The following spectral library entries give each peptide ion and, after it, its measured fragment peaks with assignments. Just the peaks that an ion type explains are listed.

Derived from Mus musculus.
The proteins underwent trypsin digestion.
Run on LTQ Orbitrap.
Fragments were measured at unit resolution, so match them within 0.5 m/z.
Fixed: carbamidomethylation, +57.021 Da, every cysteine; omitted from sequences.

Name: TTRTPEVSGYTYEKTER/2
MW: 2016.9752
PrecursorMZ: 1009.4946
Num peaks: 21
304.1 228 y2
405.3 444 y3
442.4 296 b4-H2O
533.5 891 y4
534.5 336 y4 isotope
662.4 297 y5
686.6 286 b6
825.5 480 y6
830.5 233 y14++
1000.6 333 p-H2O++
1129.7 243 y9-NH3
1233.7 332 y10
1234.8 309 y10 isotope
1328.7 324 a12
1332.7 986 y11
1333.7 564 y11 isotope
1467.8 578 b13-H2O
1558.7 588 y13
1659.9 358 y14
1843.7 999 b16
1844.9 482 b16 isotope
Confidence: confident